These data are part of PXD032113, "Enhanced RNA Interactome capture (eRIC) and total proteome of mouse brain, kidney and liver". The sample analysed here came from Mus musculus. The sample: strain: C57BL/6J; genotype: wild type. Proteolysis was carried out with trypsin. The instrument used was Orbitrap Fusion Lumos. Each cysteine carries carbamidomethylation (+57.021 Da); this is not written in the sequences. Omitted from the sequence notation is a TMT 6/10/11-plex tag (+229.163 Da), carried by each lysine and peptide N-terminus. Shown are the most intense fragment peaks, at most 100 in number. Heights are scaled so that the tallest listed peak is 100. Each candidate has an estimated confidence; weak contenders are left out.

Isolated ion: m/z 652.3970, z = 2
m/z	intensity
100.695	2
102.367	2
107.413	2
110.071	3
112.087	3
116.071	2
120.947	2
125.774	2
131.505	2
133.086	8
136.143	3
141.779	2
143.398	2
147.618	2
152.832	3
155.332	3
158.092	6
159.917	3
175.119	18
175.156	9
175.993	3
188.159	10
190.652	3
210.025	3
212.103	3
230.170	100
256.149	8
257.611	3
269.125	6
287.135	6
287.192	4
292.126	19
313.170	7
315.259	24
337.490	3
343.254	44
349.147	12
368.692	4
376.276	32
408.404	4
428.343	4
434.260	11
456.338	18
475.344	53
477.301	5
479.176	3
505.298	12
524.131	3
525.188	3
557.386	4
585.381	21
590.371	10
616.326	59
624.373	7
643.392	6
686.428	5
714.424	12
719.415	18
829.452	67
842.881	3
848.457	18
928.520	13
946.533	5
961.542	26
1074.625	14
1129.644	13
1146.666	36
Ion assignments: 376.28 = y1 | 475.34 = y2 | 590.37 = y3 | 719.42 = y4 | 848.46 = y5 | 961.54 = y6 | 343.25 = b1 | 456.34 = b2 | 585.38 = b3 | 714.42 = b4 | 829.45 = b5 | 928.52 = b6 | 315.26 = a1 | 428.34 = a2 | 557.39 = a3 | 686.43 = a4 | 643.39 = precursor-H2O(2+) | 230.17 = whole tag
Call: LLEEDVK
Reliability: firm, 99%
Theoretical neutral mass: 1302.7801 Da | Mass error: -0.5 ppm | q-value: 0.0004 | Observed mass: 1302.779 Da | Order taken from the database: none